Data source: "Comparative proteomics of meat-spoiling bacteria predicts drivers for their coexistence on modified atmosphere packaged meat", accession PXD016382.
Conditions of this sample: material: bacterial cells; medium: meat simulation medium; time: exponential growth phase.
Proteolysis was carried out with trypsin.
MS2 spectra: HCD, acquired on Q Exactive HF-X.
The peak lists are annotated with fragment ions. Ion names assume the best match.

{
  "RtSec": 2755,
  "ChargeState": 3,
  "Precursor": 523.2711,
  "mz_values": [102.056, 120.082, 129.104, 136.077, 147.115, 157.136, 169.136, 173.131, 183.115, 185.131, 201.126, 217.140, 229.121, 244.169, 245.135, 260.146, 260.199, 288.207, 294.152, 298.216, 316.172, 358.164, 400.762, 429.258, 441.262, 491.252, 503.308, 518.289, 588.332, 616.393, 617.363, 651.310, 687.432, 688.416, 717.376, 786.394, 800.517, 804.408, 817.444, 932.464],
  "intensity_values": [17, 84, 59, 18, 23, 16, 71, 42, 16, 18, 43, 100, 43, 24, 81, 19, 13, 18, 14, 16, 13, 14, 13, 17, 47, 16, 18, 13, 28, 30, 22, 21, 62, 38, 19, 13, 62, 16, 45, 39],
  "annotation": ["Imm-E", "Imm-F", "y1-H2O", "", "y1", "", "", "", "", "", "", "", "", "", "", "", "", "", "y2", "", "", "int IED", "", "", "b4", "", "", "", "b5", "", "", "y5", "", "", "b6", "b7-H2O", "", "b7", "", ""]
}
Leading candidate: RVNAFESIEDIM[Oxidation]K 0.99
Chemical formula: C67H110N18O23S | Share of listed intensity explained: 28% | Cleavages seen: 7 of 12 | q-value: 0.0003 | Observed mass: 1566.791 Da | Order taken from the database: R1-A4, E9-I11
Another precursor seems to contribute: LMIALMKPK (2+), giving y2 244.169, b2 245.135, b4 429.258, y4 503.308, y5 616.393, y6 687.432, y7 800.517